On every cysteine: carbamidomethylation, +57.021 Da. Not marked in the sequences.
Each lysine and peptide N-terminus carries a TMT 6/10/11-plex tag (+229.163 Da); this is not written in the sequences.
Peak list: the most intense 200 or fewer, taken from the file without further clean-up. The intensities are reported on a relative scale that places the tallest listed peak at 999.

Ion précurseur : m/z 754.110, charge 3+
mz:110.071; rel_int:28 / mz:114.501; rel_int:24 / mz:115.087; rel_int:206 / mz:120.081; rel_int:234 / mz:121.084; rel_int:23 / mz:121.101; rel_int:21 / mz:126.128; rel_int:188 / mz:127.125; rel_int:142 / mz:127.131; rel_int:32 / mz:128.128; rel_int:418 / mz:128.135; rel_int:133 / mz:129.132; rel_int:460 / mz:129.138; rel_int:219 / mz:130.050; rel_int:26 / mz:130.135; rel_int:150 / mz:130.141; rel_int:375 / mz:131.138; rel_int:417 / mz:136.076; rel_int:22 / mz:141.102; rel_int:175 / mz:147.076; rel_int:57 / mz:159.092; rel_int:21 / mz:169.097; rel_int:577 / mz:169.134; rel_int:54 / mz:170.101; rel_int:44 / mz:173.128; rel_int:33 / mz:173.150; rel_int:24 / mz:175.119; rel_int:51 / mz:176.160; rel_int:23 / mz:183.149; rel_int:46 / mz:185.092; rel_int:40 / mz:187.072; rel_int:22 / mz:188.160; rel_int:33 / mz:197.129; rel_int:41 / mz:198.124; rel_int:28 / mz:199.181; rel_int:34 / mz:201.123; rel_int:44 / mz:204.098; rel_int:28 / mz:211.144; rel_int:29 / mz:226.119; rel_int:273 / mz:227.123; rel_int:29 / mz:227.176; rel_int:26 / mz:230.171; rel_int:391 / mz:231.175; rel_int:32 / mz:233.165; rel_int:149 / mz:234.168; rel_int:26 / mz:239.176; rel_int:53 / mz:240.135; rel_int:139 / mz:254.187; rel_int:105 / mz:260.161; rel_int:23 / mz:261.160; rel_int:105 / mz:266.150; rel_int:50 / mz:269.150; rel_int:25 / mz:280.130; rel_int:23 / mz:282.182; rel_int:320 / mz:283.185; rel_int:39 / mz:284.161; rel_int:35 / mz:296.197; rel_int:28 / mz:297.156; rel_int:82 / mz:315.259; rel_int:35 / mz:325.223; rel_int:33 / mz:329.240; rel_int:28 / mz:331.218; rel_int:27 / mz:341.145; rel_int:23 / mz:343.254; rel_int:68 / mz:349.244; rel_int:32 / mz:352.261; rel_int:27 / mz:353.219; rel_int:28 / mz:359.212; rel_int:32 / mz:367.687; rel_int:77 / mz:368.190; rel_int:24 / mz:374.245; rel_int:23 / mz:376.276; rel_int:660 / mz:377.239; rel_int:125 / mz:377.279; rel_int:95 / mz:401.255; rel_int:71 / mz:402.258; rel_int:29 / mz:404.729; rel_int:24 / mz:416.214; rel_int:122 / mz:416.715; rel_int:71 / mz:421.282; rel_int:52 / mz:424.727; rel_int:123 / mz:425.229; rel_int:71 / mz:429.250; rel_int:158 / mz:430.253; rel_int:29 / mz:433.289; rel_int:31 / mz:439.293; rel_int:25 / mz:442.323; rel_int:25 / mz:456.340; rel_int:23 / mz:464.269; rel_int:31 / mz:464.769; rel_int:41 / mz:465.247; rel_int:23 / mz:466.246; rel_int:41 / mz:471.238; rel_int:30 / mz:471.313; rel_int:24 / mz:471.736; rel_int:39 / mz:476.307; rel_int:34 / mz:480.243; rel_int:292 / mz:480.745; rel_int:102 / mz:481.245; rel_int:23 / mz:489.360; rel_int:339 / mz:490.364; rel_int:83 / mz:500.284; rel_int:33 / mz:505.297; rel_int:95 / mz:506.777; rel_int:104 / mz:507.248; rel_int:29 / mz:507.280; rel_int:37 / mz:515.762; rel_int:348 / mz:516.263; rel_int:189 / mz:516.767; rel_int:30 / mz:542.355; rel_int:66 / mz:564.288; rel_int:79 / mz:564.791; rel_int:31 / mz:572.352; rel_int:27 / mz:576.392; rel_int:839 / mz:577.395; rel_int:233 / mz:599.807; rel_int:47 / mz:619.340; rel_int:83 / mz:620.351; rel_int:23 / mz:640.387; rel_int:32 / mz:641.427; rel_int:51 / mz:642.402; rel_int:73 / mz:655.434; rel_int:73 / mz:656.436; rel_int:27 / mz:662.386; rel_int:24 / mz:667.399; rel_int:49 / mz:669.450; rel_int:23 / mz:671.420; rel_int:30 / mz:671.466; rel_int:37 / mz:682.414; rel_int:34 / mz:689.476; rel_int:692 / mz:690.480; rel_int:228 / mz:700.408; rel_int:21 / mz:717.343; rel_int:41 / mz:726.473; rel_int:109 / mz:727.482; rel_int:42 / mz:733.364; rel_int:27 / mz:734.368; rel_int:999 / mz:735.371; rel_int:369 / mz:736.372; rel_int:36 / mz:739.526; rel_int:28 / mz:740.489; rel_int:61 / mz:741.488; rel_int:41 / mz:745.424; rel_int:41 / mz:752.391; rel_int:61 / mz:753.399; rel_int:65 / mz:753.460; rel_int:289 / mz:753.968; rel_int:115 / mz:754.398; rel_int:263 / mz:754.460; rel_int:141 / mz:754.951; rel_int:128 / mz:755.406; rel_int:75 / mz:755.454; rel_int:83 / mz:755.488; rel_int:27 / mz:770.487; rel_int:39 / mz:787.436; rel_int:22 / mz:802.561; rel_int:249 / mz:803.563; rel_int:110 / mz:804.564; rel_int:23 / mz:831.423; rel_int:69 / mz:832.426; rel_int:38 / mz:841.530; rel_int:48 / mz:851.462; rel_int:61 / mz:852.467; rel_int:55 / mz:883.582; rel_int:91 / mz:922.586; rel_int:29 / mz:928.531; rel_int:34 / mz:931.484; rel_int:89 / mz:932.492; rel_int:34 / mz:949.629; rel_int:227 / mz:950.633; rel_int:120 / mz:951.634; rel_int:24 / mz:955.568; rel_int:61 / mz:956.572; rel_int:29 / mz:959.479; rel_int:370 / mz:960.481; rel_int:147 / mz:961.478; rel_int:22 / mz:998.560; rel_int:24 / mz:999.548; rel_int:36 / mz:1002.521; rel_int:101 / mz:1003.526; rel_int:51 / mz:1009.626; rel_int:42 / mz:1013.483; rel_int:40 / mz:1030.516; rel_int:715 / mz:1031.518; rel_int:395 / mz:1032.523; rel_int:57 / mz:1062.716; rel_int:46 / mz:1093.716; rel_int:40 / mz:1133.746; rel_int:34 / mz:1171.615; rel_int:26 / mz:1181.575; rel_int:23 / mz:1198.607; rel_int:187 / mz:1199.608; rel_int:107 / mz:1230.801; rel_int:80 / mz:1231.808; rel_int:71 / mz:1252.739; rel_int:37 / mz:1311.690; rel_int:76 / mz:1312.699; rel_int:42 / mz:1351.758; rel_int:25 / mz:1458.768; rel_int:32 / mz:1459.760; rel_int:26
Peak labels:
120.081	Imm-F
121.084	Imm-F isotope
126.128	reporter
127.125	reporter
127.131	reporter
128.128	reporter
128.135	reporter
129.132	reporter
129.138	reporter
130.135	reporter
130.141	reporter
131.138	reporter
141.102	int. AP-CO
169.097	int. AP
170.101	int. AP isotope
173.128	int. LS-CO
198.124	int. PQ-CO
199.181	int. IL-CO
201.123	int. LS
226.119	int. PQ
227.123	int. PQ isotope
227.176	int. IL
230.171	tag ion
231.175	tag ion isotope
233.165	int. IF-CO
234.168	int. IF-CO isotope
240.135	int. APA
261.160	int. IF
282.182	int. PAI
283.185	int. PAI isotope
297.156	int. PQA
341.145	int. DPQ
349.244	a1
353.219	int. APAI
368.190	int. QAPA
374.245	int. IFI
376.276	y1
377.239	b1
377.279	y1 isotope
429.250	int. PAIF
430.253	int. PAIF isotope
465.247	int. PQAPA
489.360	y2
490.364	y2 isotope
505.297	b2
576.392	y3
577.395	y3 isotope
619.340	b3
620.351	b3 isotope
671.466	y4-H2O
689.476	y4
690.480	y4 isotope
717.343	b4-NH3
734.368	b4
735.371	b4 isotope
736.372	b4 2nd isotope
802.561	y5
803.563	y5 isotope
804.564	y5 2nd isotope
831.423	b5
832.426	b5 isotope
931.484	a6
932.492	a6 isotope
949.629	y6
950.633	y6 isotope
951.634	y6 2nd isotope
959.479	b6
960.481	b6 isotope
961.478	b6 2nd isotope
1002.521	a7
1003.526	a7 isotope
1013.483	b7-NH3
1030.516	b7
1031.518	b7 isotope
1032.523	b7 2nd isotope
1062.716	y7
1133.746	y8
1181.575	b9-NH3
1198.607	b9
1199.608	b9 isotope
1230.801	y9
1231.808	y9 isotope
1311.690	b10
1312.699	b10 isotope
1458.768	b11
1459.760	b11 isotope
Candidates:
* FQNDPQAPAIFILSLK (99%)
Calculated mass: 2259.3033 Da
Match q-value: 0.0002
Measured neutral mass: 2259.308 Da
Order not shown by the fragments: none

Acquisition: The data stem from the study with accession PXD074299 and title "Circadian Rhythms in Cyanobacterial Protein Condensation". The specimen is from Synechococcus elongatus PCC 7942 = FACHB-805. Sample details: strain: PCC 7942; time: dusk; extract: insoluble pellet fraction. Cleavage enzyme: trypsin. Spectra from Orbitrap Fusion Lumos, fragmentation method HCD.